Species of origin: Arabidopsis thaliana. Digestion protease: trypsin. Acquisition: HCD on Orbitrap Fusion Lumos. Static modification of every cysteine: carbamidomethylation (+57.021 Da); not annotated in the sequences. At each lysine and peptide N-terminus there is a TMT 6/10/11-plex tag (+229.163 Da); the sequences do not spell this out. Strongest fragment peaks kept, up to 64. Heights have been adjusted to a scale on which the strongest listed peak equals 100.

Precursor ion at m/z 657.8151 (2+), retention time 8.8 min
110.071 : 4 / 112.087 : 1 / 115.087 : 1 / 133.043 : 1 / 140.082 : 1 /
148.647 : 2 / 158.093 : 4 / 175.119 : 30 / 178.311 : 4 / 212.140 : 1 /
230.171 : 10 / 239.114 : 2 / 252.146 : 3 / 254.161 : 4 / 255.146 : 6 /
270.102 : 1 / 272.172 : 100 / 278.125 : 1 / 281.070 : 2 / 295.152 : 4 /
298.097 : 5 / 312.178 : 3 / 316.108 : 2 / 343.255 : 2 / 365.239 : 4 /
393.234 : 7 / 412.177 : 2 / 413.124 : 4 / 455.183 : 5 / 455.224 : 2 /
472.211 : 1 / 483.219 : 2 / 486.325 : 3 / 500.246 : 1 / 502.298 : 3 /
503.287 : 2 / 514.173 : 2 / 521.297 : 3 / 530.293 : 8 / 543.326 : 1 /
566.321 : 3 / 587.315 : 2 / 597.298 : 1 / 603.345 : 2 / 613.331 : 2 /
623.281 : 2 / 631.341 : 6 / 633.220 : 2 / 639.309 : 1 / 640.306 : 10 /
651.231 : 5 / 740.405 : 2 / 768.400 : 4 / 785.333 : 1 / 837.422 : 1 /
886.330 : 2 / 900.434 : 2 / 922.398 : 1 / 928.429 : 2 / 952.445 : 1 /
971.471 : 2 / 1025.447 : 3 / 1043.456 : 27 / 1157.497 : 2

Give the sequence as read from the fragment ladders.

The precursor, m/z 657.8151 with charge state 2+, has neutral mass 1313.616 Da.

Take water plus a proton (19.018) as the start and read the y series from the C-terminus:
y1 175.119: +156.101 = R
y2 272.172: +97.053 = P
y ion 785.333: +513.161 = an unassigned stretch
y ion 922.398: +137.065 = H
What is left from the last y ion to MH+: 392.22 = Y with the terminal +229.16

b ladder, read from the N-terminal end, beginning with a proton (1.007):
b1 393.234: +392.227 = Y with the terminal +229.16
b2 530.293: +137.059 = H
b3 631.341: +101.048 = T
b4 768.400: +137.059 = H
b5 928.429: +160.029 = C(+57.02)
b6 1043.456: +115.027 = D
MH+ - H2O - last b ion: 253.16 = a gap, perhaps P + R

The matching peptide is YHTHCDPR; 1313.614 Da is its calculated mass.

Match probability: 0.99
Identified fragments: 272.17 (y2), 175.12 (y1), 1043.46 (b6), 230.17 (intact tag), 530.29 (b2), 393.23 (b1), 631.34 (b3), 255.15 (y2-NH3), 298.10 (int(HC)), 158.09 (y1-NH3), 768.40 (b4), 365.24 (a1), 413.12 (int(HCD)), 110.07 (Imm-H), 254.16 (y2-H2O), 502.30 (a2), 1025.45 (b6-H2O), 740.41 (a4), 613.33 (b3-H2O), 514.17 (int(THCD)), 900.43 (a5), 928.43 (b5), 603.35 (a3), 239.11 (int(HT)), 922.40 (y7), 112.09 (Imm-R-NH3), 133.04 (Imm-C(cam)), 270.10 (int(HC-CO)), 785.33 (y6)